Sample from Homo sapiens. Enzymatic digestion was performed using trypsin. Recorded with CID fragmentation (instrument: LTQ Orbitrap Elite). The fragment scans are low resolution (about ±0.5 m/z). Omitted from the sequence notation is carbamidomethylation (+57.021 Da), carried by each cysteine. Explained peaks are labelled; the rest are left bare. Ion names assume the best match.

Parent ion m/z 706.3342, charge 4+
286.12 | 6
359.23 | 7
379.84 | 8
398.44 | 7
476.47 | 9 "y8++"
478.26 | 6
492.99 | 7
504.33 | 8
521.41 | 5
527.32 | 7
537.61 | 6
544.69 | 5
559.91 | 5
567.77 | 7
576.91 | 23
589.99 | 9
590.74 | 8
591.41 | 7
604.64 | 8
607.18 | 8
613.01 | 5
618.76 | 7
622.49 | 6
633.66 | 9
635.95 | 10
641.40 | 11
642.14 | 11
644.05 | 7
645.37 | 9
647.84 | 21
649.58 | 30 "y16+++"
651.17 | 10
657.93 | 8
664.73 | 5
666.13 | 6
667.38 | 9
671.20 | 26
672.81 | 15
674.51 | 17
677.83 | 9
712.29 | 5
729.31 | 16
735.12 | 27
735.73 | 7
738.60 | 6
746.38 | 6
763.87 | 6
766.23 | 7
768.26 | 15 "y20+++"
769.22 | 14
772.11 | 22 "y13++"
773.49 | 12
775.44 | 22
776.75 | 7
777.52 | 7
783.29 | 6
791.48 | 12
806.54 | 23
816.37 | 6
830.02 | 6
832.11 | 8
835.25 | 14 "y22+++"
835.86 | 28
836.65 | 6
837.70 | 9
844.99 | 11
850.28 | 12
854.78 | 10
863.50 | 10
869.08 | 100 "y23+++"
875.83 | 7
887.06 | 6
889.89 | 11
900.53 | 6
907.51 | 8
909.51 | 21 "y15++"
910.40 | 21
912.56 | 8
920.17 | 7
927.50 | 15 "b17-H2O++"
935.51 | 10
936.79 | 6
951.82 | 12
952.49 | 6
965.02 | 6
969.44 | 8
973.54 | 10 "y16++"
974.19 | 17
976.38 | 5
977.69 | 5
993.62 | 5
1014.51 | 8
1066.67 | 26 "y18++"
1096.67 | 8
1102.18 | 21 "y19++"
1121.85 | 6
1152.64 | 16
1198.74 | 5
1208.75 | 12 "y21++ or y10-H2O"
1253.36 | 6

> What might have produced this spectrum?
* AM[+15.9949]TSNVASVQCDNSDKFPVYKYPGK: secure, 98%